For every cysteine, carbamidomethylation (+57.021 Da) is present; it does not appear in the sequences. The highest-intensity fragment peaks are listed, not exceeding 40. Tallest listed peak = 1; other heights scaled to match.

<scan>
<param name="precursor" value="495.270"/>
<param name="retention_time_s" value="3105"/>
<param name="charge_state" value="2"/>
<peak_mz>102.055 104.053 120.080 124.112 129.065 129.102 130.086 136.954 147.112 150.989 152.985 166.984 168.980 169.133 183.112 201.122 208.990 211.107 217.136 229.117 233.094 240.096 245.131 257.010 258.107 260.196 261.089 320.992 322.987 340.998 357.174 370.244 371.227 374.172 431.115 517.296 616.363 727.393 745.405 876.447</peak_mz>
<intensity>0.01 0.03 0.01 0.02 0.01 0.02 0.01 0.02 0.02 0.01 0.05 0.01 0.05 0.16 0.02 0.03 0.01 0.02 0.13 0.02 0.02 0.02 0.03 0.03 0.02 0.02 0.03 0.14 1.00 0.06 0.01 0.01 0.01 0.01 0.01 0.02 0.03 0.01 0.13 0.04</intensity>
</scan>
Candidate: IMEVEQLK
Confidence in the match: 99%
Lower-ranked matches: none
Modifications: none
Monoisotopic mass: 988.5263 Da
Intensity explained: 24%
Observed mass: 988.525 Da
Residues whose order the peaks leave open: E5-Q6
Assignments: 217.136 a2; 745.405 y6; 876.447 y7; 245.131 b2; 616.363 y5; 104.053 imm. M; 517.296 y4; 260.196 y2; 147.112 y1; 129.102 y1-H2O; 727.393 y6-H2O; 130.086 y1-NH3; 374.172 b3; 357.174 int. VEQ; 370.244 y3-H2O; 102.055 imm. E; 371.227 y3-NH3

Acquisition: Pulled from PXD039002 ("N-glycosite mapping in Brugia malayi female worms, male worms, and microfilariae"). The sample material stems from Brugia malayi. Digestion: trypsin. Note that the data were acquired on Q Exactive with HCD fragmentation.